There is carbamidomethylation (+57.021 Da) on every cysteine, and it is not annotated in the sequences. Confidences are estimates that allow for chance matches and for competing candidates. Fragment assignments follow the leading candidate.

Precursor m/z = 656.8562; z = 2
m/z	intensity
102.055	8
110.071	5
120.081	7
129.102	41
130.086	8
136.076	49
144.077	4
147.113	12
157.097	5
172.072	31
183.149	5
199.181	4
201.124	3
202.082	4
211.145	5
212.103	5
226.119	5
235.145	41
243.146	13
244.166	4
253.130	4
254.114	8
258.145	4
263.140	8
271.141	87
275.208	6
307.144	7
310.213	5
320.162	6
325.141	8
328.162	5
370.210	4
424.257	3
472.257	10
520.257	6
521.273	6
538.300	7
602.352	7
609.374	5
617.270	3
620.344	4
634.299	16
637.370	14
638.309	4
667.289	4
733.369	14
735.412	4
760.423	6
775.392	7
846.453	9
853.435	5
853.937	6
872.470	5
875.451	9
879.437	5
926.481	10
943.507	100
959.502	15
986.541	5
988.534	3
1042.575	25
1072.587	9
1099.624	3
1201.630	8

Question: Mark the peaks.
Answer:
- y1-H2O, 129.102
- y1-NH3, 130.086
- a2, 144.077
- y1, 147.113
- GV internal, 157.097
- b2, 172.072
- PL-CO internal, 183.149
- PL internal, 211.145
- a3, 243.146
- b3-H2O, 253.130
- b3-NH3, 254.114
- b3, 271.141
- y2, 307.144
- VPL internal, 310.213
- VNN internal, 328.162
- b4, 370.210
- PLVN internal, 424.257
- y8(2+), 472.257
- y4, 520.257
- PLVNN internal, 538.300
- y5-NH3, 617.270
- y5, 634.299
- PLVNNV internal, 637.370
- y6, 733.369
- y7, 846.453
- y8-NH3, 926.481
- y8, 943.507
- y9, 1042.575

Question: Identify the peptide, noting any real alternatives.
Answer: NGVVPLVNNVCK
Posterior probability: 0.99
Also possible: n/a

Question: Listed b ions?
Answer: b2, b3 and b4.

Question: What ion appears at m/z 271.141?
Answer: Ion b3 is the peak at m/z 271.141: the first 3 residues (NGV), charge 1+.

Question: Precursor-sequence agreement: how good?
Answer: Error +0.7 ppm vs. calculated m/z 656.8557.